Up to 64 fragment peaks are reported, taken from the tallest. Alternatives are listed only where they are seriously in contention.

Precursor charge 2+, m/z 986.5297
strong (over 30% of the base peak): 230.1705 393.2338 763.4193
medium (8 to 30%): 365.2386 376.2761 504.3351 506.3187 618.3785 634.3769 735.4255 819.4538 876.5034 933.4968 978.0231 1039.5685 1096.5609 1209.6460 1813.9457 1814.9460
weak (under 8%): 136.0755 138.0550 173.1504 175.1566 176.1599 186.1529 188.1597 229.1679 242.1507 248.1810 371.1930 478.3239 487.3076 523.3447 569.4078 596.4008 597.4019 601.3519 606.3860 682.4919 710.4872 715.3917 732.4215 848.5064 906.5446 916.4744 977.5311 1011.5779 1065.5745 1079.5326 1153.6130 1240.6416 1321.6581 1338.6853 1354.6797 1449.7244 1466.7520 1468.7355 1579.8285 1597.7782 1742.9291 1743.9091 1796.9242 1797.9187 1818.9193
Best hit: (tmt)-YLQEIYNSNNQK(tmt)
P(correct): 99%
Precursor error: -1.0 ppm
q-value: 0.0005
Source protein: Fibrinogen gamma chain (FGG, P02679)
Neutral mass: 1971.045 Da
Fragment ions: 136.0755 [imm(Y)]; 230.1705 [intact tag]; 242.1507 [internal LQ]; 365.2386 [a1]; 371.1930 [internal LQE]; 376.2761 [y1]; 393.2338 [b1]; 478.3239 [a2]; 487.3076 [y2-NH3]; 504.3351 [y2]; 506.3187 [b2]; 601.3519 [y3-NH3]; 606.3860 [a3]; 618.3785 [y3]; 634.3769 [b3]; 715.3917 [y4-NH3]; 732.4215 [y4]; 735.4255 [a4]; 763.4193 [b4]; 819.4538 [y5]; 848.5064 [a5]; 876.5034 [b5]; 916.4744 [y6-NH3]; 933.4968 [y6]; 977.5311 [precursor-H2O++]; 978.0231 [precursor-NH3++]; 1011.5779 [a6]; 1039.5685 [b6]; 1079.5326 [y7-NH3]; 1096.5609 [y7]; 1153.6130 [b7]; 1209.6460 [y8]; 1240.6416 [b8]; 1321.6581 [y9-NH3]; 1338.6853 [y9]; 1354.6797 [b9]; 1449.7244 [y10-NH3]; 1466.7520 [y10]; 1468.7355 [b10]; 1579.8285 [y11]

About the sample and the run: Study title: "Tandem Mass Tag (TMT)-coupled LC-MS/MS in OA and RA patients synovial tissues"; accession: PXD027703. Sample organism: Homo sapiens. Conditions of this sample: run type: fraction series; material: synovial tissue; mixed groups: rheumatoid arthritis pools and osteoarthritis pools; extract: high pH reversed-phase peptide fraction. The sample was digested using trypsin. Peptides were fragmented with HCD and the spectra were recorded on Q Exactive.